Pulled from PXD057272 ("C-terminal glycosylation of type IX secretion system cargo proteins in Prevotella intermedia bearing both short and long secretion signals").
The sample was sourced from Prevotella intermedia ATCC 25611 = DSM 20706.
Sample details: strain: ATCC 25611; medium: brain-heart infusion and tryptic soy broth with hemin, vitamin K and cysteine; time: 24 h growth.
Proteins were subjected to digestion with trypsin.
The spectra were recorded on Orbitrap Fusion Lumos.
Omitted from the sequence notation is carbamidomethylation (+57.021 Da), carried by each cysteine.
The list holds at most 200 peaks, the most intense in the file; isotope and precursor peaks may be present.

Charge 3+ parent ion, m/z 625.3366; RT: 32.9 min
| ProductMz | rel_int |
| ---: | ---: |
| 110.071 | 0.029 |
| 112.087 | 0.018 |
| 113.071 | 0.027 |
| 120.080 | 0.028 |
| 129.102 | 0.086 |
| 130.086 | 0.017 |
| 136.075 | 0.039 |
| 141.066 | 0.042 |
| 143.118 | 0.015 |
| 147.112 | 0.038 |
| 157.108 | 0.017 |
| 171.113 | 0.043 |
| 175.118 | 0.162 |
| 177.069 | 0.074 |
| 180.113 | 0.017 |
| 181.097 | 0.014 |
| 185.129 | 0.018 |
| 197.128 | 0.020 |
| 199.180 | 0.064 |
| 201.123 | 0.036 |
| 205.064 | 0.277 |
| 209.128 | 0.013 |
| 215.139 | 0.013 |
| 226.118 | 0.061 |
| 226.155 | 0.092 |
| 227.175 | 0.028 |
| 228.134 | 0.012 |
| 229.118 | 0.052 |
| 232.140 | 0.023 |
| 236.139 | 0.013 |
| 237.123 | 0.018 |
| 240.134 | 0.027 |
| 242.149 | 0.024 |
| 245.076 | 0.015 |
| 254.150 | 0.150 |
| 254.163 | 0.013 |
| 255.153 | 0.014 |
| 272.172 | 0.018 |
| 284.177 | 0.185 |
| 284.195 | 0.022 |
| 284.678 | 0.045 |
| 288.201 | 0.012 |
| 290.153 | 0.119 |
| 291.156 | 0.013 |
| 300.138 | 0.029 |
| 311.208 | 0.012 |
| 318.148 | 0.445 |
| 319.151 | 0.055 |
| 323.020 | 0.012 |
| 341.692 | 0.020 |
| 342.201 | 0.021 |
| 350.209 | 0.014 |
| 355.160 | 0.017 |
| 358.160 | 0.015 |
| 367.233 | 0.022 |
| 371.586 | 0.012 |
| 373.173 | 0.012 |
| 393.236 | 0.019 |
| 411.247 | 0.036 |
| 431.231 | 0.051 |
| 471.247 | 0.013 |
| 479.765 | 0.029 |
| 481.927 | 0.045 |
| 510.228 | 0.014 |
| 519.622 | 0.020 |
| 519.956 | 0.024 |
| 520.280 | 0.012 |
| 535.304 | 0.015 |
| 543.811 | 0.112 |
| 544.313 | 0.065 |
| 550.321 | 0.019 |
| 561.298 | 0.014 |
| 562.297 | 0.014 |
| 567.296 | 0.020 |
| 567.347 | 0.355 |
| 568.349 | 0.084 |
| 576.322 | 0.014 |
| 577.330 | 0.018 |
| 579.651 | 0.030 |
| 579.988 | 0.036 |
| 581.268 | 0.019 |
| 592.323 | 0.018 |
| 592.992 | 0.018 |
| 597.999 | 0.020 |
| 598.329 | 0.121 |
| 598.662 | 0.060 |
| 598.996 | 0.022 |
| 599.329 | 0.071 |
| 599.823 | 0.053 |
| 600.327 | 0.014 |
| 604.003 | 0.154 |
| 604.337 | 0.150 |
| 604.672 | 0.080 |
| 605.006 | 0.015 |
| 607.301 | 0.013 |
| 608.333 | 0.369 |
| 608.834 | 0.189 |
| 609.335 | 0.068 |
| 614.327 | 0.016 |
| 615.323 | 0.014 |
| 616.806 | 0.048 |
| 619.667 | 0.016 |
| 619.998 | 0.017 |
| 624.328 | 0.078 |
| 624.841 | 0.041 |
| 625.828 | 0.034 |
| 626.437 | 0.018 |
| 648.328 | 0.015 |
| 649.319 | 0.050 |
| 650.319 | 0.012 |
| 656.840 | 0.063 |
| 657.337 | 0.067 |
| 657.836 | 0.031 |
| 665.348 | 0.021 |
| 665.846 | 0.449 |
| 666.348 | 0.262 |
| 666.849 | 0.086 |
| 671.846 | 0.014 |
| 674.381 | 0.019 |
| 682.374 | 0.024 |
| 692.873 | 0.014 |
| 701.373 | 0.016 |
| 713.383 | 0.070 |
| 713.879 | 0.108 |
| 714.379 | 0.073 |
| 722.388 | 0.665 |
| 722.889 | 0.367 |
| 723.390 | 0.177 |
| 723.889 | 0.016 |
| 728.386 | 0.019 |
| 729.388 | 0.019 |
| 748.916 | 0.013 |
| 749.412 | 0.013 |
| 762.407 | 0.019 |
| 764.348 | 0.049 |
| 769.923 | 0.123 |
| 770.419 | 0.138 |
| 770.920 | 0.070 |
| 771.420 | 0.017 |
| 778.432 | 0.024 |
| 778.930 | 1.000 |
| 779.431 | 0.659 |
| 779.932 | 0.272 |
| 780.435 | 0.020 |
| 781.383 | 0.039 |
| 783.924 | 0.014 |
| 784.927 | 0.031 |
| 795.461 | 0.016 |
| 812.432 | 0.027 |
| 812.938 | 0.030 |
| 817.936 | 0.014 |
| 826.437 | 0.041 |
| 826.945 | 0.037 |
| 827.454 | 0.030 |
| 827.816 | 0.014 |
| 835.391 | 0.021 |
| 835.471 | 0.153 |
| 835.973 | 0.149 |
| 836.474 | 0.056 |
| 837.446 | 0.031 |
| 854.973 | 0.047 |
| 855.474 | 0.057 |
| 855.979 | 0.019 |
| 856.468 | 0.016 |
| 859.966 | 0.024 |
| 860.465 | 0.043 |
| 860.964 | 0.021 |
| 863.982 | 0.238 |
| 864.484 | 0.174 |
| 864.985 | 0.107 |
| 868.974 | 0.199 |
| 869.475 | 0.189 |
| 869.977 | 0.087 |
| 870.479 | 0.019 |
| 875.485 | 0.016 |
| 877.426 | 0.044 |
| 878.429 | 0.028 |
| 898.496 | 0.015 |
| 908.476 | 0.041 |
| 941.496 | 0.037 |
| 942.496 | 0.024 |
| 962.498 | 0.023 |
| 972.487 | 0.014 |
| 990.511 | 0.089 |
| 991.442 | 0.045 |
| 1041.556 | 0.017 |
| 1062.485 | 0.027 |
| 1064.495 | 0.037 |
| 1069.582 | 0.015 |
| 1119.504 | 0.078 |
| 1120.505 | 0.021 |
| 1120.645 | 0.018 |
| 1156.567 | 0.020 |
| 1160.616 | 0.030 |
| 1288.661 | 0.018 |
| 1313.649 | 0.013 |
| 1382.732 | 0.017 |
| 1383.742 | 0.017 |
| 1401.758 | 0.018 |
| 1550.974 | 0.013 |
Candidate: M[+15.9949]GLLIDEKYLDHVRR, probability 0.99
PTMs: oxidation on M1; Formula: C82H136N24O24S; Calculated monoisotopic mass: 1872.9880 Da; Explained intensity: 75%; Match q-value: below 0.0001; Protein: Phosphoribosylformylglycinamidine synthase (purL, A0A2G8IAN7); Protein positions: 504-518; Protein's organism: Prevotella intermedia; Neutral mass: 1872.988 Da
Annotation:
  778.930 y12++
  722.388 y11++
  779.431 y12++ M+1
  665.846 y10++
  318.148 b3+
  608.333 y9++
  722.889 y11++ M+1
  567.347 y4+
  205.064 b2+
  779.932 y12++ M+2
  666.348 y10++ M+1
  863.982 y14++
  608.834 y9++ M+1
  284.177 y4++
  723.390 y11++ M+2
  864.484 y14++ M+1
  175.118 y1+
  604.003 p-CH4SO+++
  835.471 y13++
  254.150 b3-CH4SO+
  604.337 p-CH4SO+++ M+1
  835.973 y13++ M+1
  770.419 y12-NH3++
  769.923 y12-H2O++
  290.153 a3+
  543.811 y8++
  713.879 y11-NH3++
  864.985 y14++ M+2
  666.849 y10++ M+2
  568.349 y4+ M+1
  604.672 p-CH4SO+++ M+2
  177.069 a2+
  714.379 y11-NH3++ M+1
  770.920 y12-NH3++ M+1
  713.383 y11-H2O++
  609.335 y9++ M+2
  657.337 y10-NH3++
  544.313 y8++ M+1
  199.180 int LL-CO
  656.840 y10-H2O++
  855.474 y14-NH3++
  836.474 y13++ M+2
  319.151 b3+ M+1
  599.823 y9-NH3++
  229.118 int ID
  431.231 b4+
  854.973 y14-H2O++
  284.678 y4++ M+1
  171.113 int GL
  141.066 b2-CH4SO+
  136.075 immonium Y
  941.496 y7-NH3+
  201.123 int ID-CO
  657.836 y10-NH3++ M+1
  479.765 y7++
  110.071 immonium H
  300.138 b3-H2O+
  227.175 int LL
  778.432 y6-NH3+
  519.956 y12+++ M+1
  682.374 y5+
  942.496 y7-NH3+ M+1
  284.195 int GLL
  367.233 b4-CH4SO+
  342.201 int LID
  665.348 y5-NH3+
  780.435 y12++ M+3
  519.622 y12+++
  341.692 y5++
  393.236 int HVR
  550.321 y4-NH3+
  855.979 y14-NH3++ M+1
  112.087 immonium R-NH3
  157.108 y1-H2O+
  355.160 int DEK-H2O
  771.420 y12-NH3++ M+2
  723.889 y11++ M+3
  795.461 y6+
  358.160 int IDE
  245.076 int DE
  1069.582 y8-NH3+
  605.006 p-CH4SO+++ M+3
  143.118 int GL-CO
  535.304 y8-NH3++
  576.322 y14+++
  600.327 y9-NH3++ M+1
  255.153 b3-CH4SO+ M+1
  1313.649 y10-NH3+
  471.247 y7-NH3++
  291.156 a3+ M+1
  373.173 int DEK